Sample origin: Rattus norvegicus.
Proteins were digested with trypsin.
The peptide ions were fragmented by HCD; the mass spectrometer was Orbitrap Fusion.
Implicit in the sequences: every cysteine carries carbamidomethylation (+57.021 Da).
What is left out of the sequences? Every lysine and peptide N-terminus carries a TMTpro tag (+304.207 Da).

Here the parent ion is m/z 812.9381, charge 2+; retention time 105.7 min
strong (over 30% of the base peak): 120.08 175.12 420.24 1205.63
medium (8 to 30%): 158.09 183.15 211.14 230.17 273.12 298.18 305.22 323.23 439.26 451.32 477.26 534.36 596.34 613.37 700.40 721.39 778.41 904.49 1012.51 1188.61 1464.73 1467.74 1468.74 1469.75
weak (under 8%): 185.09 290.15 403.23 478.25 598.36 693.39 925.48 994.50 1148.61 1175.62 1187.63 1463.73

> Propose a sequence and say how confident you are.
DGPFGFSPLIDR
Confidence in the match: 99%

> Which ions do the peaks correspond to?
175.12 = y1 +R; 290.15 = y2 +D; 403.23 = y3 +I; 613.37 = y5 +PL; 700.40 = y6 +S; 904.49 = y8 +GF; 1148.61 = y10 +PF; 1205.63 = y11 +G; 420.24 = b1 +D; 477.26 = b2 +G; 721.39 = b4 +PF; 778.41 = b5 +G; 925.48 = b6 +F; 1012.51 = b7 +S; 158.09 = y1-NH3; 273.12 = y2-NH3; 596.34 = y5-NH3; 1187.63 = y11-H2O; 1188.61 = y11-NH3; 994.50 = b7-H2O; 693.39 = a4; 183.15 = int. PL-CO; 185.09 = int. SP; 211.14 = int. PL; 298.18 = int. SPL; 439.26 = int. PLID; 120.08 = F immonium; 305.22 = cleaved tag